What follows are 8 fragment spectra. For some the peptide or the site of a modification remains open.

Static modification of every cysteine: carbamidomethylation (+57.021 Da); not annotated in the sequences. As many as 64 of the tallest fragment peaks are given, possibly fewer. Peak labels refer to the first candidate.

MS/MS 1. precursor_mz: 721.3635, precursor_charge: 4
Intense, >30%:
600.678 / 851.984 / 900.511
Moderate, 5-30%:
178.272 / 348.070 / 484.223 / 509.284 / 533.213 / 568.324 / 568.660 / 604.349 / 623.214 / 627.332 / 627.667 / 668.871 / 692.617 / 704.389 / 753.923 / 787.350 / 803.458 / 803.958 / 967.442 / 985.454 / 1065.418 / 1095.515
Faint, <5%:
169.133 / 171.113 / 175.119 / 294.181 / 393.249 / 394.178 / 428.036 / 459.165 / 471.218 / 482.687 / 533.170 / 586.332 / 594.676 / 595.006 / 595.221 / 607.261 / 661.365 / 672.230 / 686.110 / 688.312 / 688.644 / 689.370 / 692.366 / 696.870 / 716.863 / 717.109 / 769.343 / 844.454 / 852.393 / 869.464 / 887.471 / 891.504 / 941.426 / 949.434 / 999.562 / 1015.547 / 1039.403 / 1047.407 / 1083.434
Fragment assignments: -
Top candidate: unassigned

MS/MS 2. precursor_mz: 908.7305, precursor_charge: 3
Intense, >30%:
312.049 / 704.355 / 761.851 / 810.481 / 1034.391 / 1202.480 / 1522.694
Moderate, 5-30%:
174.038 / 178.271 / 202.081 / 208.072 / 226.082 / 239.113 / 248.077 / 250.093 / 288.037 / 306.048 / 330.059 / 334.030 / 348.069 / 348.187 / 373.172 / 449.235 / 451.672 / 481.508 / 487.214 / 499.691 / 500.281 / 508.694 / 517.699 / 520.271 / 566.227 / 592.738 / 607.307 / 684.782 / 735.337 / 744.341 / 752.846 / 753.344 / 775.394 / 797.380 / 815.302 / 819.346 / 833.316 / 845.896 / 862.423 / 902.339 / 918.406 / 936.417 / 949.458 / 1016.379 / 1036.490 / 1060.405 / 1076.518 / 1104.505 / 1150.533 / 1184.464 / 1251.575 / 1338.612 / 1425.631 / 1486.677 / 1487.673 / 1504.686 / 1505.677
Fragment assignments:
- int(SN), 202.081
- b2, 239.113
- y3, 348.187
- int(PSST), 373.172
- y4, 449.235
- b9-H2O^2+, 451.672
- int(PSSTN), 487.214
- b10-H2O^2+, 508.694
- b10^2+, 517.699
- y5, 520.271
- b11^2+, 566.227
- b12-H2O^2+, 592.738
- y6, 607.307
- b14-H2O^2+, 684.782
- y7, 704.355
- b8-H3PO4, 735.337
- y16-H2O^2+, 752.846
- y16-NH3^2+, 753.344
- y16^2+, 761.851
- y8, 775.394
- b8-H2O, 815.302
- b8, 833.316
- y18^2+, 845.896
- y9, 862.423
- b9-H2O, 902.339
- b10-H3PO4, 936.417
- y10, 949.458
- b10-H2O, 1016.379
- b10, 1034.391
- y11, 1036.490
- b12-H3PO4, 1104.505
- y12, 1150.533
- b12-H2O, 1184.464
- b12, 1202.480
- y13, 1251.575
- y14, 1338.612
- y15, 1425.631
- y16-H2O, 1504.686
- y16-NH3, 1505.677
- y16, 1522.694
Top candidate: THS[Phospho]GPTTASNPAPSSTNSSSAPSATNSK - 0.70; THSGPT[Phospho]TASNPAPSSTNSSSAPSATNSK - 0.20

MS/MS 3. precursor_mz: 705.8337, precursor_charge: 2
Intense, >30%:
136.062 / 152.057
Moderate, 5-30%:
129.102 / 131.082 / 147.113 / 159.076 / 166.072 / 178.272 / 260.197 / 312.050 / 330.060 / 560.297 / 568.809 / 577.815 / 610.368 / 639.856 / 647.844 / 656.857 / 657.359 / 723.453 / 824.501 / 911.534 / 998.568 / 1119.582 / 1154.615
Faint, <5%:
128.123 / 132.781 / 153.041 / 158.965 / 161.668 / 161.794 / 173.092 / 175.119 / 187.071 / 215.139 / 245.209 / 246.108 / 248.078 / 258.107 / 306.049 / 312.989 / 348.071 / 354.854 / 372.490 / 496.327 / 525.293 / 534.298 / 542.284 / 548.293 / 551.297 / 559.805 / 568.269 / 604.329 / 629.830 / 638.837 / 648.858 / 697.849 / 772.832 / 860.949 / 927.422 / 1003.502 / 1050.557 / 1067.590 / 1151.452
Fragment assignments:
- y1-H2O, 129.102
- a2, 131.082
- y1, 147.113
- b2, 159.076
- b3, 246.108
- y2, 260.197
- y4, 496.327
- y10-H3PO4^2+, 534.298
- y11-H3PO4^2+, 577.815
- y5, 610.368
- y6, 723.453
- y7, 824.501
- y8, 911.534
- y9, 998.568
- y10-H3PO4, 1067.590
- y11-H3PO4, 1154.615
Top candidate: SASS[Phospho]SSTINHVLK - 0.95

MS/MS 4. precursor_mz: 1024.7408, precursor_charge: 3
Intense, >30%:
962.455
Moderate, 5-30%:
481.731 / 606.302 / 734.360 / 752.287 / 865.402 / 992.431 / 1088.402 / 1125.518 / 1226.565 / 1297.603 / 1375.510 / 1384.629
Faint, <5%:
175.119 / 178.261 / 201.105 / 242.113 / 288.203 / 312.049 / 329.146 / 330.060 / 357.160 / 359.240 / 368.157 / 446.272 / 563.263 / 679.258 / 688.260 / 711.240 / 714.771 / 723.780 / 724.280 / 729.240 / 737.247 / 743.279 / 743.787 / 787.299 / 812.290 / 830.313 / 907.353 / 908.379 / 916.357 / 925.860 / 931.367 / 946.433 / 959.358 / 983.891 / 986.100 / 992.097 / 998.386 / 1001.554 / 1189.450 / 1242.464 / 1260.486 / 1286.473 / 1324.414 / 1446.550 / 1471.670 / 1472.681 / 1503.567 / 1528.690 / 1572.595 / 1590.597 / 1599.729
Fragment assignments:
- y1, 175.119
- y2, 288.203
- int(PMQ), 357.160
- y3, 359.240
- y4, 446.272
- y8^2+, 481.731
- y9^2+, 563.263
- y5, 606.302
- b12-H3PO4^2+, 688.260
- b6-H2O, 711.240
- b13-H3PO4^2+, 723.780
- b13-H3PO4^2+ isotope, 724.280
- y6, 734.360
- b12^2+, 737.247
- b14-H3PO4^2+, 752.287
- b7-H3PO4, 812.290
- y7, 865.402
- b8-H3PO4, 959.358
- y8, 962.455
- b9-H3PO4, 1088.402
- y9, 1125.518
- b10-H3PO4, 1189.450
- y10, 1226.565
- b11-H3PO4, 1260.486
- y11, 1297.603
- b12-H3PO4, 1375.510
- y12, 1384.629
- b13-H3PO4, 1446.550
- y13, 1471.670
- y13 isotope, 1472.681
- b14-H3PO4, 1503.567
- y14, 1528.690
- b15-H3PO4, 1590.597
- y15, 1599.729
Top candidate: MSDEEHT[Phospho]FETADAGSSATYPMQCSALR - 0.40; MS[Phospho]DEEHTFETADAGSSATYPMQCSALR - 0.35; MSDEEHTFET[Phospho]ADAGSSATYPMQCSALR - 0.20

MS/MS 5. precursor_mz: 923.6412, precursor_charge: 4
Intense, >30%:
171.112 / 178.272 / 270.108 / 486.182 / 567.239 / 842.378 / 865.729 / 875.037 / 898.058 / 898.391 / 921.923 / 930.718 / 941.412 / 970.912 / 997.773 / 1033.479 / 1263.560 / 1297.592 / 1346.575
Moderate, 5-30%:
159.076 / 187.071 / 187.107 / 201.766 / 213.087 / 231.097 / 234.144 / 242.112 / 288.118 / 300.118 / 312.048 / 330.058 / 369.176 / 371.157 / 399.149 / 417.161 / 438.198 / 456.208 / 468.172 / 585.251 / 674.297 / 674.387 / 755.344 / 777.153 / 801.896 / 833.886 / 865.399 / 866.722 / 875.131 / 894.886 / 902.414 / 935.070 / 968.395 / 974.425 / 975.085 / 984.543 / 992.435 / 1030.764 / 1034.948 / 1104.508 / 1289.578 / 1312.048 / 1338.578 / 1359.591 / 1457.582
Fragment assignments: -
Top candidate: none found

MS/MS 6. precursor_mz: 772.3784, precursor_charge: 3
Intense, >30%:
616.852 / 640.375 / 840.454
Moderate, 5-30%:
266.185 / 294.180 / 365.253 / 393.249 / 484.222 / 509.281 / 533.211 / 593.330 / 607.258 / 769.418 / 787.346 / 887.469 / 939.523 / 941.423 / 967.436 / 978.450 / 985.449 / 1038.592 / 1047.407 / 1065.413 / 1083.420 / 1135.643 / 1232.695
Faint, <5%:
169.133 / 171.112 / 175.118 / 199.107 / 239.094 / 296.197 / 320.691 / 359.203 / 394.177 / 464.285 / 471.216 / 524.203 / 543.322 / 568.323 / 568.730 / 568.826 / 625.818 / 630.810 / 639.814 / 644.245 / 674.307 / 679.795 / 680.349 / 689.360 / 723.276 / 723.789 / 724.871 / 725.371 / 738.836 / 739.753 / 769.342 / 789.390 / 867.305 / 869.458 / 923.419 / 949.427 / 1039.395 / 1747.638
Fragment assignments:
- a2, 171.112
- y1, 175.118
- b2, 199.107
- int(PPV), 294.180
- int(PVV), 296.197
- y6^2+, 320.691
- y3, 359.203
- int(PPVV), 393.249
- b7-H3PO4^2+, 394.177
- int(PPVVA), 464.285
- b5-H3PO4, 509.281
- b9-H2O^2+, 533.211
- y5, 543.322
- y11^2+, 568.323
- y11^2+ isotope, 568.826
- int(PPVVAE), 593.330
- b5, 607.258
- y12^2+, 616.852
- b12-H3PO4^2+, 639.814
- y6, 640.375
- b12-H2O^2+, 679.795
- b14-H3PO4^2+, 724.871
- b14-H3PO4^2+ isotope, 725.371
- y7, 769.418
- b7-H3PO4, 787.346
- b15-H3PO4^2+, 789.390
- y8, 840.454
- b7-H2O, 867.305
- y9, 939.523
- b9-H3PO4, 985.449
- y10, 1038.592
- b9-H2O, 1065.413
- b9, 1083.420
- y11, 1135.643
- y12, 1232.695
Top candidate: TPART[Phospho]PT[Phospho]PTPPVVAEPAISPR - 0.70; T[Phospho]PARTPT[Phospho]PTPPVVAEPAISPR - 0.30

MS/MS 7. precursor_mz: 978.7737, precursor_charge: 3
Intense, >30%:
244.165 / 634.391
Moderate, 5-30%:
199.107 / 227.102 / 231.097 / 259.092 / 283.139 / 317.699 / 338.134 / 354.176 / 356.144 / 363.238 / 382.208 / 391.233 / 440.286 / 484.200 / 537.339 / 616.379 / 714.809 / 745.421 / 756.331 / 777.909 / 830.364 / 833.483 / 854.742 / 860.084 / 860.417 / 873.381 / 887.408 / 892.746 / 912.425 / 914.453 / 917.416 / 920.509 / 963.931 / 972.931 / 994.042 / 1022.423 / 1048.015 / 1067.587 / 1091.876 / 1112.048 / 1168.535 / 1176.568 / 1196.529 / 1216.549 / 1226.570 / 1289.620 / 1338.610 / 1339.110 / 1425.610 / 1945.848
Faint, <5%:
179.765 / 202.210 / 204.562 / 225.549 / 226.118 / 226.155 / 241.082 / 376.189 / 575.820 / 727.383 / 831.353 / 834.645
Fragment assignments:
- int(EP-CO), 199.107
- int(QP), 226.118
- y2-H2O, 226.155
- int(EP), 227.102
- a2, 231.097
- b2-H2O, 241.082
- y2, 244.165
- b2, 259.092
- y6^2+, 317.699
- b3-H2O, 338.134
- b3, 356.144
- int(PPPV), 391.233
- y4, 440.286
- int(PEEQ), 484.200
- y5, 537.339
- y11-H2O^2+, 575.820
- y6, 634.391
- y7-NH3, 745.421
- y8, 833.483
- y23^3+, 892.746
- y9, 920.509
- y19-H3PO4^2+, 1048.015
- y10, 1067.587
- y20-H3PO4^2+, 1112.048
- y21-H3PO4^2+, 1176.568
- y21-H2O^2+, 1216.549
- y23-H3PO4^2+, 1289.620
- y23^2+, 1338.610
- y23^2+ isotope, 1339.110
Top candidate: EEPEEQEQLRESS[Phospho]DTFSAQPPPVPK - 0.40; EEPEEQEQLRES[Phospho]SDTFSAQPPPVPK - 0.40; EEPEEQEQLRESSDT[Phospho]FSAQPPPVPK - 0.20

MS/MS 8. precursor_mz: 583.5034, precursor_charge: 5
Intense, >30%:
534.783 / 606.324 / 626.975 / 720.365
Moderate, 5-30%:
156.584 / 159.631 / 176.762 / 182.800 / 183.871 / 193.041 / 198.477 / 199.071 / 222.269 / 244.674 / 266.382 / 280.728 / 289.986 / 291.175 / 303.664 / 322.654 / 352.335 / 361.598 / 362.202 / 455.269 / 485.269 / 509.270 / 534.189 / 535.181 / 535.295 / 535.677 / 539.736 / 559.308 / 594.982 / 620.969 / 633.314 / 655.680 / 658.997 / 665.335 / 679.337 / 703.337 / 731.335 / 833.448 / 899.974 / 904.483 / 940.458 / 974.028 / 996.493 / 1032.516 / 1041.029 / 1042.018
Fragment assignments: -
Top candidate: no confident match

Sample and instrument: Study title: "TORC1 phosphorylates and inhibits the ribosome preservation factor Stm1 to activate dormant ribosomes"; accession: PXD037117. Organisms in this study: Saccharomyces cerevisiae and Homo sapiens. Instrument of acquisition: Orbitrap Fusion Lumos.